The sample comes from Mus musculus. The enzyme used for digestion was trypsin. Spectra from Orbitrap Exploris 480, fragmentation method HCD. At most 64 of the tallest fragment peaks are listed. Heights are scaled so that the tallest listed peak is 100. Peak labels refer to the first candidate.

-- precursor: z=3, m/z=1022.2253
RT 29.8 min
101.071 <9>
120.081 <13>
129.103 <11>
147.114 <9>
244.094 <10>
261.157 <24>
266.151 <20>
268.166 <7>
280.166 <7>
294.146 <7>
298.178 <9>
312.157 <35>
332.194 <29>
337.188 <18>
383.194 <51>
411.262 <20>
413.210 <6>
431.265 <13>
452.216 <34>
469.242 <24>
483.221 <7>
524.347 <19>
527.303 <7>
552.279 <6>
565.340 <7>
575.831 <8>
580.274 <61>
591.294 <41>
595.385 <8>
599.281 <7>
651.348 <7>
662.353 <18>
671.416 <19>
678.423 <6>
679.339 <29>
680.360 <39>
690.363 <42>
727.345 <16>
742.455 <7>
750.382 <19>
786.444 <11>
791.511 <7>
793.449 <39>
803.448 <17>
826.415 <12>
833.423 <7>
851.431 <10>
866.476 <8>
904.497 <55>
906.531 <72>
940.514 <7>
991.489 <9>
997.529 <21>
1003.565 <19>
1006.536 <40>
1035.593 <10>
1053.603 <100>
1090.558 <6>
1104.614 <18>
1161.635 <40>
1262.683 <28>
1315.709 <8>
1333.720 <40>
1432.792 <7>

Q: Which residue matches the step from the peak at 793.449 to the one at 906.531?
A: They sit 113.082 apart, and that matches leucine or isoleucine (L/I) (residue mass 113.084).

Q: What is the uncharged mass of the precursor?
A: Mass (neutral) 3063.654 Da, computed as (m/z − 1.00728) × 3.

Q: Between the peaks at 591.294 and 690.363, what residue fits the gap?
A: That is a gap of 99.069, so it matches valine (V) (residue mass 99.068).

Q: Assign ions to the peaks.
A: 147.114 y1 +K; 261.157 y2 +N; 332.194 y3 +A; 431.265 y4 +V; 591.294 y5 +C(cam); 690.363 y6 +V; 803.448 y7 +I; 904.497 y8 +T; 1003.565 y9 +V; 1104.614 y10 +T; 1161.635 y11 +G; 1262.683 y12 +T; 1333.720 y13 +A; 1432.792 y14 +V; 1006.536 y20 2+; 312.157 b3 +DPV; 383.194 b4 +A; 680.360 b7 +PTV; 793.449 b8 +L; 906.531 b9 +I; 1053.603 b10 +F; 129.103 y1-H2O; 1315.709 y13-H2O; 997.529 y20-H2O 2+; 294.146 b3-H2O; 662.353 b7-H2O; 1035.593 b10-H2O; 244.094 DQ internal; 266.151 PPA internal; 268.166 PVA internal; 280.166 PTV-H2O internal; 298.178 PTV internal; 337.188 PPAA internal; 411.262 PTVL internal; 452.216 PPAAD internal; 483.221 PAADQ internal; 524.347 PTVLI internal; 565.340 PVAPTV internal; 580.274 PPAADQ internal; 671.416 PTVLIF internal; 101.071 immonium Q; 120.081 immonium F

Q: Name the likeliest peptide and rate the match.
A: {"DPVAPTVLIFPPAADQVATGTVTIVC(cam)VANK": "99%"}